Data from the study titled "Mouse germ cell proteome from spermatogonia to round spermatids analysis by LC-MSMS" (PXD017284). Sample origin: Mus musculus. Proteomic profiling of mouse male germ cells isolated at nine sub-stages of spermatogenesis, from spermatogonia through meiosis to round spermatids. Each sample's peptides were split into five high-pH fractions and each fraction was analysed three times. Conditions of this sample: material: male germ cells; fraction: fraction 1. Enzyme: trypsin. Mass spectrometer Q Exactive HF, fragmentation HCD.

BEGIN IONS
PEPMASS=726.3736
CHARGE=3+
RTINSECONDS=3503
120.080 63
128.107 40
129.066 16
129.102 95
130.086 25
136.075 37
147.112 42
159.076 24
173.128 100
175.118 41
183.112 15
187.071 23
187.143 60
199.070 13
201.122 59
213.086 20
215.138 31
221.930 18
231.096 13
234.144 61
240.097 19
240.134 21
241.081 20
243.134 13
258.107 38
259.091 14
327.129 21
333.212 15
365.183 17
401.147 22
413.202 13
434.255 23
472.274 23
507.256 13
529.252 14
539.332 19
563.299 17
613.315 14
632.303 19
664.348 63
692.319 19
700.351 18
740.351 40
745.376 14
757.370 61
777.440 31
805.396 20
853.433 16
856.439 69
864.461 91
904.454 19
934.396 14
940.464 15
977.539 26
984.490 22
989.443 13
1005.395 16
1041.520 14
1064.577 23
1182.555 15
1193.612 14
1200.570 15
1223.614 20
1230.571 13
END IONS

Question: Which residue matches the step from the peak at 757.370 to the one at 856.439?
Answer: The spacing of 99.069 matches valine (V), whose residue mass is 99.068.

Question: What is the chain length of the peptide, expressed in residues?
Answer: Residue count: 20.

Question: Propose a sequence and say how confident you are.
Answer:
* KLEEEAGVQESLSLTETVSK (confidence 0.99)

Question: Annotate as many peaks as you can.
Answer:
147.112 → y1 +K
234.144 → y2 +S
333.212 → y3 +V
434.255 → y4 +T
563.299 → y5 +E
664.348 → y6 +T
777.440 → y7 +L
864.461 → y8 +S
977.539 → y9 +L
1064.577 → y10 +S
1193.612 → y11 +E
700.351 → b6
757.370 → b7 +G
856.439 → b8 +V
984.490 → b9 +Q
1200.570 → b11 +ES
129.102 → y1-H2O
130.086 → y1-NH3
740.351 → b7-NH3
1182.555 → b11-H2O
240.097 → int(EAG-H2O)
258.107 → int(EAG)

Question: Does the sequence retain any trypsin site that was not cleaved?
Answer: The chain stayed uncut after K1, which makes 1.

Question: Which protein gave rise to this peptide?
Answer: Actin-histidine N-methyltransferase (Setd3, Q91WC0), residues 525 to 544.